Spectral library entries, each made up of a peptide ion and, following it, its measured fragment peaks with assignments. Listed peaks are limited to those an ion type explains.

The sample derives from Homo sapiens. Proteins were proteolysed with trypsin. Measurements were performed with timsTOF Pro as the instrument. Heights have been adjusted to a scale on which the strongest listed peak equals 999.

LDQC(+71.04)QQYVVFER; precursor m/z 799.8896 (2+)
304.163	219	y2
329.184	743	a3
357.173	466	b3
451.230	696	y3
531.225	129	b4
546.202	124	internal DQC(+71.04)Q
550.300	999	y4
649.370	449	y5
659.281	171	b5
676.825	314	y10-18^2+
685.835	222	y10^2+
787.341	189	b6
791.372	217	parent-17^2+
812.429	729	y6
940.487	682	y7
950.409	129	b7
1068.546	492	y8
1242.592	314	y9
P(correct): 0.99

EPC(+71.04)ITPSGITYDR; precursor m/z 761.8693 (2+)
371.175	69	internal C(+71.04)IT-18
383.140	527	b3-18
389.184	91	internal C(+71.04)IT
454.729	53	y8^2+
496.220	92	b4-18
505.250	55	y9^2+
514.231	45	b4
554.258	166	y4
597.269	391	b5-18
615.281	94	b5
667.347	39	y5
697.344	110	y12^2+
724.363	159	y6
811.396	99	y7
908.446	999	y8
1009.497	666	y9
1122.574	112	y10
1296.618	66	y11
P(correct): 0.99

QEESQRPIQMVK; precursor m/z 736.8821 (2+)
377.224	113	y3
488.253	81	y4-17
495.306	104	internal QRPI
505.278	128	y4
535.298	123	y9-17^2+
539.773	161	b9-18^2+
540.267	197	b9-17^2+
548.778	509	b9^2+
605.282	88	b10-18^2+
605.791	119	b10-17^2+
614.300	214	b10^2+
654.827	81	b11-18^2+
663.827	109	b11^2+
715.415	188	y6
727.876	813	parent-18^2+
728.369	999	parent-17^2+
741.315	141	b6-17
758.346	332	b6
871.508	137	y7
951.454	166	b8-17
968.474	78	b8
1096.544	187	b9
1215.647	151	y10
1227.579	116	b10
1327.649	145	y11-17
P(correct): 0.99

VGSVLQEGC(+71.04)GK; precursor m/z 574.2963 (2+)
226.118	132	b3-18
244.130	101	b3
325.188	83	b4-18
357.215	63	internal GSVL
378.181	113	y3
435.203	331	y4
487.243	65	y9-18^2+
546.238	88	y5-18
564.248	469	y5
674.293	187	y6-18
675.282	398	y6-17
692.304	660	y6
805.386	999	y7
904.456	232	y8
991.491	196	y9
1030.496	69	y10-18
1048.510	420	y10
P(correct): 0.99

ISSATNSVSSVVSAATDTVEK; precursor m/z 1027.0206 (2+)
359.193	133	b4
460.241	125	b5
556.272	202	b6-18
574.286	209	b6
591.301	238	y5
692.345	489	y6
742.373	238	b8-18
760.381	509	b8
763.383	499	y7
834.422	419	y8
921.454	999	y9
934.444	201	b10
1015.506	592	b11-18
1018.008	436	parent-18^2+
1020.519	968	y10
1115.550	152	b12-17
1132.584	216	b12
1206.618	552	y12
1293.652	898	y13
1392.720	483	y14
P(correct): 0.99